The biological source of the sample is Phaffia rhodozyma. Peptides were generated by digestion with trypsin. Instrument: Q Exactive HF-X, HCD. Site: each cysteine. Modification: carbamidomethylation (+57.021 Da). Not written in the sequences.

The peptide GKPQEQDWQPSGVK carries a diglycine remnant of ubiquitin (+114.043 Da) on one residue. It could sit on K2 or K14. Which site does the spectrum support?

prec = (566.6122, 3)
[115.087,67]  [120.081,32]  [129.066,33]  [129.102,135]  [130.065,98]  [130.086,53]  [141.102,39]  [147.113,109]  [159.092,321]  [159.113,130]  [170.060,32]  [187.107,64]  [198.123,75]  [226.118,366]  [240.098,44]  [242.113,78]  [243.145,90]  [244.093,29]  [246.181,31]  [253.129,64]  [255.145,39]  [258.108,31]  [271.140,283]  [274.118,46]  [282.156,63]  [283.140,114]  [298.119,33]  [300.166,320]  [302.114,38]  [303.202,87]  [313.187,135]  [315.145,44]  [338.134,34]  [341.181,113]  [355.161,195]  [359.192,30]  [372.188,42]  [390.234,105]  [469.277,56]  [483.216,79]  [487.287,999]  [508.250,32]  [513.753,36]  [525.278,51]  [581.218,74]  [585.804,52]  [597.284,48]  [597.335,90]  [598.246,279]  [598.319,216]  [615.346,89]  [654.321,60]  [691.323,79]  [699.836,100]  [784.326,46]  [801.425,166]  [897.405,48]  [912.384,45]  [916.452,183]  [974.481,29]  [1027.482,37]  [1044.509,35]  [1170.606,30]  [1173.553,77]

The site is K2, that is, GK[GG]PQEQDWQPSGVK. K2 fits b2 at 300.166, y5 at 487.287 and y8 at 916.452; the alternative, K14, fails to.

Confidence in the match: 0.99
Assigned peaks:
mz,ion
129.102,y1-H2O
130.086,y1-NH3
147.113,y1
159.092,W immonium
187.107,y4-NH3++
198.123,internal PQ-CO
226.118,internal PQ
240.098,internal QE-H2O
242.113,internal PSG
244.093,internal QD
246.181,y2
258.108,internal QE
274.118,internal DW-CO
282.156,b2-H2O
283.140,b2-NH3
300.166,b2
302.114,internal DW
303.202,y3
315.145,internal WQ
341.181,internal PSGV
355.161,internal PQE
390.234,y4
469.277,y5-H2O
487.287,y5
508.250,b4-NH3
513.753,y9-H2O++
525.278,b4
597.335,y6-H2O
598.246,internal PQEQD
598.319,y6-NH3
615.346,y6
654.321,b5
691.323,y12-NH3++
699.836,y12++
784.326,internal PQEQDW
801.425,y7
897.405,b7
916.452,y8
1027.482,y9-NH3
1044.509,y9
1173.553,y10